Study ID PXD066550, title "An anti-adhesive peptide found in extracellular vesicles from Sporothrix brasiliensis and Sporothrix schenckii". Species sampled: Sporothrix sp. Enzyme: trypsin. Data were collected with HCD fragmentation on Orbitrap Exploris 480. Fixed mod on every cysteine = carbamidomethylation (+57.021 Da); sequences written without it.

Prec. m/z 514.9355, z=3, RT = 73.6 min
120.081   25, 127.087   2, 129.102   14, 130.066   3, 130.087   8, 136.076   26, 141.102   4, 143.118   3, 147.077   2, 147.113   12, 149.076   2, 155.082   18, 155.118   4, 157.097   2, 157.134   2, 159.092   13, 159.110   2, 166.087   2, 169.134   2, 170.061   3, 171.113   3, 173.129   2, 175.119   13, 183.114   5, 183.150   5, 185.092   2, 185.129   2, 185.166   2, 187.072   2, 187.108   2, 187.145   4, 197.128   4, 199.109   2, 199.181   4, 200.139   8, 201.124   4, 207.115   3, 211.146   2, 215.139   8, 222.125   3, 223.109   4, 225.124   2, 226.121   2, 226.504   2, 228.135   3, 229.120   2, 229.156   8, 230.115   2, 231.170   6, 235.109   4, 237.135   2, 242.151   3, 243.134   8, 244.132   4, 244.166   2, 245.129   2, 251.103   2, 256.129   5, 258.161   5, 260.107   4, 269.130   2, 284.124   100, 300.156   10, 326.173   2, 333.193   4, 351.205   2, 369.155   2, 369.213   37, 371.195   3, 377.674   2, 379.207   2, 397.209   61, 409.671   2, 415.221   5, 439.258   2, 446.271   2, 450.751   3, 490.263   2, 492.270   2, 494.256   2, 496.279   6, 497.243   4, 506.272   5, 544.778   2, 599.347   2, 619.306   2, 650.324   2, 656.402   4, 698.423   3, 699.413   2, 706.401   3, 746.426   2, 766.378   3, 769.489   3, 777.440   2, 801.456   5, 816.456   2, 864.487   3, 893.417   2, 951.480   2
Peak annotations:
y1-H2O: 129.10
y1-NH3: 130.09
immonium Y: 136.08
y1: 147.11
immonium W: 159.09
a2: 200.14
b2: 228.14
y2: 333.19
y3: 446.27
y8^2+: 544.78
y5: 706.40
y7: 951.48
Proposed sequence: NLQVHMNPYLWK
How sure: highly likely
PTMs: none; Calculated monoisotopic mass: 1541.7813 Da; Precursor mass error: +2.2 ppm; Matched intensity: 16%; Bonds covered: 7 of 11